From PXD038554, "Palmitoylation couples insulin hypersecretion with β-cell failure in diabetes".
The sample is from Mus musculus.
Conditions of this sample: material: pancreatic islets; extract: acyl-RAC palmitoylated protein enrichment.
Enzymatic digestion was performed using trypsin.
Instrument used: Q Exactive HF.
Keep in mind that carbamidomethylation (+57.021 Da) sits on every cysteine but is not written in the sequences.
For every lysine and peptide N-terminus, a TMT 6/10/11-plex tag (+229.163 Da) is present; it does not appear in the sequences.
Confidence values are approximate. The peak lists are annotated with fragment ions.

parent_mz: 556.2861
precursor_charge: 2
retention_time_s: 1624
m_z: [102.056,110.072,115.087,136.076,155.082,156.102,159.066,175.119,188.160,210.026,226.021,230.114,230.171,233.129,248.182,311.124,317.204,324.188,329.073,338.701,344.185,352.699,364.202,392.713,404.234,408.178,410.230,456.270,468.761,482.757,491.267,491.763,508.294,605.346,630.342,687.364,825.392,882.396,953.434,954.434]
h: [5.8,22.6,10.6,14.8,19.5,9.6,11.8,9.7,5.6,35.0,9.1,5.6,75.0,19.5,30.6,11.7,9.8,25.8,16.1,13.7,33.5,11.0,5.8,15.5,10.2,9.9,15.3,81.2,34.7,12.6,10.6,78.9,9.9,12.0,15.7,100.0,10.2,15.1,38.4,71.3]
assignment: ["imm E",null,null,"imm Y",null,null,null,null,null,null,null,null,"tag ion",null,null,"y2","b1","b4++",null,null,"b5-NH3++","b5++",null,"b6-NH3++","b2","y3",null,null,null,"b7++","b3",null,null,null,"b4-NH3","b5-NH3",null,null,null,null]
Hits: {"SSSRGPYE": 0.99}
PTMs: only the fixed ones; Elemental formula: C44[13C]4H75N12[15N]O17; Monoisotopic mass: 1110.5508 Da; Precursor mass error: +6.1 ppm; Intensity explained: 38%; Backbone bonds with an ion: 7 of 7; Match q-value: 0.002; From protein: Hornerin (HRNR, Q86YZ3); Organism: Homo sapiens; Observed mass: 1110.558 Da; Order not fixed by the main ion series: none